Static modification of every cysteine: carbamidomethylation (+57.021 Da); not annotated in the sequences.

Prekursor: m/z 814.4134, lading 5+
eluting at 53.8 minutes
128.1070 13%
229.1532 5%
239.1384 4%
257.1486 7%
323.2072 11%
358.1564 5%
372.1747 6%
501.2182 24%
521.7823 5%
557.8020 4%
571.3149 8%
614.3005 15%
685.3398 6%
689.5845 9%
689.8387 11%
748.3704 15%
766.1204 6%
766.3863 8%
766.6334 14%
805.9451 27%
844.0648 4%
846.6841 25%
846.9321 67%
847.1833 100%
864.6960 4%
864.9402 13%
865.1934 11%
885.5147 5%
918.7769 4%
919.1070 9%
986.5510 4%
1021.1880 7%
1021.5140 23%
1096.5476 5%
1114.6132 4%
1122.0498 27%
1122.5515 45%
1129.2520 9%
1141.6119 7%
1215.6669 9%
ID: [Acetyl]-LTDELAPPKPPLPEGEVPPPRPPPPEEKDEEFPEQK - 60%; or something else - 40%
Precursor neutral mass: 4067.031 Da
Assigned peaks: y19^2 1122.0498, y19^3 748.3704, y24^3 918.7769, b2 257.1486, b3 372.1747, b4 501.2182, b5 614.3005, b6 685.3398, b2-H2O 239.1384, a1 128.1070, a2 229.1532, internal PPK 323.2072, y24^3 M+1 919.1070, y19^2 M+1 1122.5515

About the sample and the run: This one is from Homo sapiens. The digesting enzyme was trypsin. Tandem mass spectra were obtained by HCD.